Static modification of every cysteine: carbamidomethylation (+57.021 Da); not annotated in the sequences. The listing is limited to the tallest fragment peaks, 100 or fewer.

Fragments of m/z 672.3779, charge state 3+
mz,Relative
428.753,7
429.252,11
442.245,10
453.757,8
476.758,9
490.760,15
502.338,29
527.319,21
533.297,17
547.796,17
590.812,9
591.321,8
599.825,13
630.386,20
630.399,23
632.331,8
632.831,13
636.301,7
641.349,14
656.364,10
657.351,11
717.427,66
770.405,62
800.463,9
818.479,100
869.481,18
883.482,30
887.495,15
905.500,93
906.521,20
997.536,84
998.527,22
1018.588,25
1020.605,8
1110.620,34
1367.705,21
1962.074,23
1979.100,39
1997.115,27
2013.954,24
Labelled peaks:
442.245  b8^2
490.760  b9-NH3^2
502.338  y4
527.319  b5
590.812  b11-NH3^2
630.399  y5
641.349  b12-NH3^2
656.364  b6
717.427  y6
770.405  b7
800.463  y7-H2O
818.479  y7
883.482  b8
887.495  y8-H2O
905.500  y8
997.536  b9
1018.588  y9
1110.620  b10
1367.705  b13-H2O
Leading candidate: KADLVENLNISTSQTLLR
Reliability: 99%
Molecular formula: C86H151N25O30
Calculated monoisotopic mass: 2014.1059 Da
Error: +3.0 ppm
Share of listed intensity explained: 67%
Cleavages seen: 10 of 17
Measured neutral mass: 2014.112 Da
Order not fixed by the main ion series: K1-V5, T15-R18

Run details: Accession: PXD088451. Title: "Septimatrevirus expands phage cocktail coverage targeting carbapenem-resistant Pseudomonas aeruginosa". Proteins extracted in SDT buffer at 95°C, FASP digestion with trypsin, peptides extracted with formic acid/acetonitrile into PEG-preloaded vials; nanoLC (RSLC, 2-column, 108 min) DDA on timsTOF HT. The sample was digested using trypsin. Instrument | timsTOF HT.